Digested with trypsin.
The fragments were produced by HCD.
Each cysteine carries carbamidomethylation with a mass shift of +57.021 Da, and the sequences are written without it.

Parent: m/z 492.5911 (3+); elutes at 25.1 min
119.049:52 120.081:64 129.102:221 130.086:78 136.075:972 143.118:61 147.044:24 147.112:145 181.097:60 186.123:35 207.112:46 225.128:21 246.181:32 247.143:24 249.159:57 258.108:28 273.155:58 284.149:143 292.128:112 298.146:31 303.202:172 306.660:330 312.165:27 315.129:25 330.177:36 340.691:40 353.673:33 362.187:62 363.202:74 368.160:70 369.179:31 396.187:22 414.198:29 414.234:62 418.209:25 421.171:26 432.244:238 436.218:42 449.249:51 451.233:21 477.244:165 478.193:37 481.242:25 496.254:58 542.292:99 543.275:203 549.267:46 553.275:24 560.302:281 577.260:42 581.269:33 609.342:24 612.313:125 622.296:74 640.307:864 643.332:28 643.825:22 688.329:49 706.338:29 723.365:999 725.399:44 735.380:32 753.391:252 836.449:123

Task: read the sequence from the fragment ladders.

Precursor m/z 492.5911 at 3+ works out to 1474.751 Da neutral mass.

y ladder from the C-terminus, baseline water + proton = 19.018:
y1 147.112: +128.094 = K
y2 246.181: +99.069 = V
y3 303.202: +57.021 = G
y4 432.244: +129.042 = E
y5 560.302: +128.058 = Q
y6 723.365: +163.063 = Y
y7 836.449: +113.084 = L/I
Remainder from the last y ion to MH+: 639.31 = an open gap

We read the b series from the N-terminus, starting from a proton (1.007):
b 273.155: +272.148 = an open gap
b 330.177: +57.022 = G
b 477.244: +147.067 = F
b 640.307: +163.063 = Y
b 753.391: +113.084 = L/I

Reading, N- to C-terminus: [272.148]GFYLYQEGVK (unresolved stretches are given as masses). Leu and Ile weigh the same, so both are written L.

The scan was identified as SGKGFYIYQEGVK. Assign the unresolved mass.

272.148: SGK, 272.148 by calculation
Whole peptide: calculated 1474.746 Da, measured 1474.751.

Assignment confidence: secure, 99%
Explained peaks:
m/z 120.08: immonium F
m/z 129.10: y1-H2O
m/z 130.09: y1-NH3
m/z 136.08: immonium Y
m/z 147.11: y1
m/z 186.12: internal GK
m/z 246.18: y2
m/z 258.11: internal QE
m/z 273.16: b3
m/z 292.13: internal YQ
m/z 303.20: y3
m/z 312.17: b4-H2O
m/z 315.13: internal QEG
m/z 330.18: b4
m/z 353.67: y6-NH3^2
m/z 362.19: y6^2
m/z 368.16: internal GFY
m/z 414.20: internal QEGV
m/z 414.23: y4-H2O
m/z 421.17: internal YQE
m/z 432.24: y4
m/z 449.25: a5
m/z 477.24: b5
m/z 478.19: internal YQEG
m/z 481.24: internal GFYI
m/z 496.25: internal KGFY
m/z 542.29: y5-H2O
m/z 543.28: y5-NH3
m/z 560.30: y5
m/z 612.31: a6
m/z 622.30: b6-H2O
m/z 640.31: b6
m/z 706.34: y6-NH3
m/z 723.37: y6
m/z 725.40: a7
m/z 735.38: b7-H2O
m/z 753.39: b7
m/z 836.45: y7